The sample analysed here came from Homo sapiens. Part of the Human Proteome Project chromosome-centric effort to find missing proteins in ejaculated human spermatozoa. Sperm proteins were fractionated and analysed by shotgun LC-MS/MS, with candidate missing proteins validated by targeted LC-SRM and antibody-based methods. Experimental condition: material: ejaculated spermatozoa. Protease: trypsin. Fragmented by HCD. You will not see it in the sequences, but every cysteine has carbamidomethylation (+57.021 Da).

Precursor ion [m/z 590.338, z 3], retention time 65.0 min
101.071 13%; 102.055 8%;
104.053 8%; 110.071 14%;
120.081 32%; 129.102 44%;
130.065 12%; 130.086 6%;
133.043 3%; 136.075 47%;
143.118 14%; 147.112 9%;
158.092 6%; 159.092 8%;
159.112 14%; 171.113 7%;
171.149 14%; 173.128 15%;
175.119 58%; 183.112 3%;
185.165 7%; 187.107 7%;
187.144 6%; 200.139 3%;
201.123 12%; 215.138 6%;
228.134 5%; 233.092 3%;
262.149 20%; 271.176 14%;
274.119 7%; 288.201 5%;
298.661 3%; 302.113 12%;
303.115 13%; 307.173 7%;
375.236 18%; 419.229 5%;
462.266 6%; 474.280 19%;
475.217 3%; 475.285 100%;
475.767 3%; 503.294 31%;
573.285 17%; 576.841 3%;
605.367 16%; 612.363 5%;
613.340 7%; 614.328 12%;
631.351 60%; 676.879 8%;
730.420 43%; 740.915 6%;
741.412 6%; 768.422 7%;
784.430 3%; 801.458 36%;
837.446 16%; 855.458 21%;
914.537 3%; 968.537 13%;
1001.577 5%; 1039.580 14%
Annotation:
y1 +R 175.119
y2 +S 262.149
y3 +L 375.236
y4 +Q 503.294
y5 +Q 631.351
y6 +V 730.420
y7 +A 801.458
y8 +L 914.537
y9 +S 1001.577
b5 605.367
b6 +Y 768.422
b7 +S 855.458
b8 +L 968.537
b9 +A 1039.580
y1-NH3 158.092
y5-H2O 613.340
y5-NH3 614.328
y5-H2O 2+ 307.173
y7-NH3 784.430
b7-H2O 837.446
b7-H2O 2+ 419.229
b8-H2O 2+ 475.767
int AV-CO 143.118
int AV 171.113
int SL-CO 173.128
int SL-H2O 183.112
int TL-CO 187.144
int VQ-CO 200.139
int SL 201.123
int TL 215.138
int VQ 228.134
imm(Q) 101.071
imm(Y) 136.075
Candidate peptides: {"KVYTLYSLAVQQLSR": "99%"}
Modified residues: none | Chemical formula: C81H133N21O23 | Theoretical neutral mass: 1767.9883 Da | Explained intensity: 56% | Bond coverage: 10 of 14 | Protein match: Dynein axonemal heavy chain 2 (DNAH2, Q9P225) | Position in protein: 1955-1969 | Protein's organism: Homo sapiens